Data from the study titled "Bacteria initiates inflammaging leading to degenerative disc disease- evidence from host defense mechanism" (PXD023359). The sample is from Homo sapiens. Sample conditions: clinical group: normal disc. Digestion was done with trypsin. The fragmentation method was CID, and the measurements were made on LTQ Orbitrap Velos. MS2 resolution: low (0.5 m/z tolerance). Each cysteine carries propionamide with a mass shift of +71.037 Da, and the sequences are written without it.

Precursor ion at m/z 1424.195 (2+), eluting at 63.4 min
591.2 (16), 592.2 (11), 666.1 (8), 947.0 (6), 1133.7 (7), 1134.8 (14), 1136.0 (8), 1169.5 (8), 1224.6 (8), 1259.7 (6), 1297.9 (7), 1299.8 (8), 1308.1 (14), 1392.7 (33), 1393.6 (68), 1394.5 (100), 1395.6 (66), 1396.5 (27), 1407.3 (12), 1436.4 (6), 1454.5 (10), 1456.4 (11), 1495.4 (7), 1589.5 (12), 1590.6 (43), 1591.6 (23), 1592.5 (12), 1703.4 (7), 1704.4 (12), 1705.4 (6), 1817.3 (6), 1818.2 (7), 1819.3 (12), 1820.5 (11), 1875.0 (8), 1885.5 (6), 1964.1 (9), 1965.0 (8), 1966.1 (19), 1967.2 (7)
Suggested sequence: AYYN[Deamidated]GISLFNNPVPYWEVQPATFR
ID confidence: long shot
Not ruled out: AYYNGISLFNNPVPYWEVQ[Deamidated]PATFR [long shot]; AYYNGISLFNN[Deamidated]PVPYWEVQPATFR [long shot]; AYYNGISLFN[Deamidated]NPVPYWEVQPATFR [long shot]
Neutral mass: 2846.375 Da
Matched peaks, assuming the first:
m/z 591.2: y5
m/z 666.1: b6-NH3
m/z 1133.7: y9
m/z 1297.9: y22-H2O(2+)
m/z 1393.6: y11
m/z 1436.4: b13-H2O
m/z 1454.5: b13
m/z 1589.5: y13